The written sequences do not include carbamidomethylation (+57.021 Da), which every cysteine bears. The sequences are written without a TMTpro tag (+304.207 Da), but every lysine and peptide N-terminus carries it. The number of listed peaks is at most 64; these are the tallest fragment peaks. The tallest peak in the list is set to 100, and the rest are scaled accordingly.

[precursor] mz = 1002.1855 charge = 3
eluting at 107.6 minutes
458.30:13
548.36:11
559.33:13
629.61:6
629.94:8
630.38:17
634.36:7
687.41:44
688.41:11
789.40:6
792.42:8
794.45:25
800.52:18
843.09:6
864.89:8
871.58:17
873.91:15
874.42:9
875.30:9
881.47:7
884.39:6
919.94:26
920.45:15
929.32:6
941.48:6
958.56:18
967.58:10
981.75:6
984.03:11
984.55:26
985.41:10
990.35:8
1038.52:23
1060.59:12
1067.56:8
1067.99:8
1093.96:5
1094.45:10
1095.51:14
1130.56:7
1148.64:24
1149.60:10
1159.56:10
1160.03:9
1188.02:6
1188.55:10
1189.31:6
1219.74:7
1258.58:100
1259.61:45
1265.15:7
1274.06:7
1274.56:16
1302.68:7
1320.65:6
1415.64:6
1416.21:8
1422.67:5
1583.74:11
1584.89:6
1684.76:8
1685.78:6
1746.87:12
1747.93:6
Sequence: ELSCPFGYPDLTTAW[Trp->Kynurenin]SALGATGLLR [0.90]
Mods: oxidation to kynurenine on W15
Mass error: +0.3 ppm
Bond coverage: 17 of 24
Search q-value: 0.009
Protein's organism: Streptomyces formicae
Precursor neutral mass: 3003.535 Da
Ion assignments: 458.30 (y4); 548.36 (b7(2+)); 559.33 (y5); 629.94 (b8(2+)); 630.38 (y6); 634.36 (b3); 687.41 (y7); 688.41 (y7 isotope); 792.42 (b11(2+)); 794.45 (b4); 800.52 (y8); 843.09 (b12(2+)); 871.58 (y9); 873.91 (y17(2+)); 884.39 (b13-18(2+)); 919.94 (b14-18(2+)); 941.48 (y10-17); 958.56 (y10); 984.03 (y19(2+)); 1038.52 (b6); 1067.99 (b16(2+)); 1093.96 (b17-18(2+)); 1095.51 (b7); 1130.56 (y11-18); 1148.64 (y11); 1149.60 (y11 isotope); 1159.56 (b18(2+)); 1188.55 (b19(2+)); 1219.74 (y12); 1258.58 (b8); 1259.61 (b8 isotope); 1265.15 (b21-18(2+)); 1274.56 (b21(2+)); 1320.65 (y13); 1416.21 (b24(2+)); 1583.74 (b11); 1584.89 (b11 isotope); 1684.76 (b12); 1685.78 (b12 isotope); 1746.87 (y17); 1747.93 (y17 isotope)

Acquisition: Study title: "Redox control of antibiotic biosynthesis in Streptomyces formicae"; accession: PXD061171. Derived from Streptomyces formicae. Experimental condition: material: whole-cell biomass; medium: SFM agar; time: 5 days growth. The protein sample was treated with trypsin for digestion. Instrument used: Orbitrap Eclipse. Fragmentation used: CID. The fragment scans are low resolution (about ±0.5 m/z).